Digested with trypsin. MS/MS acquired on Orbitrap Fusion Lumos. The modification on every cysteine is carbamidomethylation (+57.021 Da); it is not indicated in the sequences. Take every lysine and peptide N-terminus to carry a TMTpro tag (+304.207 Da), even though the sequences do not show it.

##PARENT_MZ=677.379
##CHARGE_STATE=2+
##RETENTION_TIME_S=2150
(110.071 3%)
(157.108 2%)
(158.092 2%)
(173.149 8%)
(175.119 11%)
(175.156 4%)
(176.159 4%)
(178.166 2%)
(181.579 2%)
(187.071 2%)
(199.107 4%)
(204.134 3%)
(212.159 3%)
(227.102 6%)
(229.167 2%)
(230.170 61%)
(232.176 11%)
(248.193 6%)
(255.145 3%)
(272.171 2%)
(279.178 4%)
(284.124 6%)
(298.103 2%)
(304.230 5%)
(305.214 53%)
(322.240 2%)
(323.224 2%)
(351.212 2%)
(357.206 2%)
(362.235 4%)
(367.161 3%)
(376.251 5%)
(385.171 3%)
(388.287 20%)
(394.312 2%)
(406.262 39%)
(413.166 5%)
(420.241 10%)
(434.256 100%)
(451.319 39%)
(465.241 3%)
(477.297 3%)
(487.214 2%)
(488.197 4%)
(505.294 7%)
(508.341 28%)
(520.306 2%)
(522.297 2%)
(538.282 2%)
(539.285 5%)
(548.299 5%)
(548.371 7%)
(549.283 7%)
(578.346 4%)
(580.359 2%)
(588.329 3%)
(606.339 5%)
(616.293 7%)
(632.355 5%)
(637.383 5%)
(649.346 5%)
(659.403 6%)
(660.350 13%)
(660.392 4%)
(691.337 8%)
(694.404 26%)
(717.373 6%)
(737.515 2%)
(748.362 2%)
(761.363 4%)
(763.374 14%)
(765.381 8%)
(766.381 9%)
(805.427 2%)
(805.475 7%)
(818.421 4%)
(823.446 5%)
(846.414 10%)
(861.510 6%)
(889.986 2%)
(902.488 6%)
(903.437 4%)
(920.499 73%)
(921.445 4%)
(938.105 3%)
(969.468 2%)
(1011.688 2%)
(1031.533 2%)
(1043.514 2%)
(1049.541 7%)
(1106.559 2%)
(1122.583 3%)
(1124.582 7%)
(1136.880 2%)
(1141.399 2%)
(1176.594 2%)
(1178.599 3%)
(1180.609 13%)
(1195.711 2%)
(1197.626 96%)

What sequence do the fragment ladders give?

The 2+ precursor ion, m/z 677.379, has neutral mass 1352.743 Da.

y ladder from the C-terminus, baseline water + proton = 19.018:
y1 451.319: +432.301 = K(+304.21)
y2 508.341: +57.022 = G
y3 637.383: +129.042 = E
y4 694.404: +57.021 = G
y5 823.446: +129.042 = E
y6 920.499: +97.053 = P
Remainder from the last y ion to MH+: 433.25 = E with the terminal +304.21

b series, reading in from the N-terminus, initial value a proton (1.007):
b1 434.256: +433.249 = E with the terminal +304.21
b3 660.350: +226.094 = a mass that would fit E + P
b4 717.373: +57.023 = G
b5 846.414: +129.041 = E
b6 903.437: +57.023 = G
Step from the final b ion to the whole peptide (MH+ - H2O): 432.30 = K(+304.21)

The peptide matched here is EPEGEGK; its mass is calculated as 1352.743 Da.

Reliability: confident
Annotation: 451.319 is y(1); 508.341 is y(2); 637.383 is y(3); 694.404 is y(4); 823.446 is y(5); 920.499 is y(6); 434.256 is b(1); 660.350 is b(3); 717.373 is b(4); 846.414 is b(5); 903.437 is b(6); 902.488 is y(6)-H2O; 406.262 is a(1); 632.355 is a(3); 818.421 is a(5); 284.124 is int PEG; 413.166 is int PEGE; 305.214 is intact tag